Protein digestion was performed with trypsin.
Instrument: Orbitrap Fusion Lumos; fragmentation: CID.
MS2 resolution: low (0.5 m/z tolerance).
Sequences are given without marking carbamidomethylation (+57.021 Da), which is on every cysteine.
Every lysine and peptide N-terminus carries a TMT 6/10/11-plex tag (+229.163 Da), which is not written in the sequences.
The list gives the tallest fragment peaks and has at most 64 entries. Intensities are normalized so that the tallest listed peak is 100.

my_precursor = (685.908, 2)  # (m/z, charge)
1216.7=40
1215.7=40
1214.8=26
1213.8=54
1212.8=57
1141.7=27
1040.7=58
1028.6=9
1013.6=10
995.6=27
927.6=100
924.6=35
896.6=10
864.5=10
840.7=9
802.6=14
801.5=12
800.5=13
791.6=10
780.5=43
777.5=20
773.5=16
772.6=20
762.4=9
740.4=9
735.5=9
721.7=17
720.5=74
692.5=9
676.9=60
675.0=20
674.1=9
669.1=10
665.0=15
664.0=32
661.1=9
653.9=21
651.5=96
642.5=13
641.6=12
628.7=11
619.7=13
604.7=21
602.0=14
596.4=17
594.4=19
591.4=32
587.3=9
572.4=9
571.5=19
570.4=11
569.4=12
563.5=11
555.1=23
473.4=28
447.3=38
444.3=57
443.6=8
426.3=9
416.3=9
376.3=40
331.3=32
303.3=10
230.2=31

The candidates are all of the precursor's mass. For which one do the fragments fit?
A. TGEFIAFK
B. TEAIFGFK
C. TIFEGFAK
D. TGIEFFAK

Candidate C.

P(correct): 99%
Ions assigned:
y1: 376.3
y2: 447.3
y3: 594.4
y4: 651.5
y5: 780.5
y6: 927.6
y7: 1040.7
b1: 331.3
b2: 444.3
b3: 591.4
b4: 720.5
b5: 777.5
b6: 924.6
b7: 995.6
y5-H2O: 762.4
b2-H2O: 426.3
a1: 303.3
a2: 416.3
a3: 563.5
a4: 692.5
a6: 896.6
p-H2O++: 676.9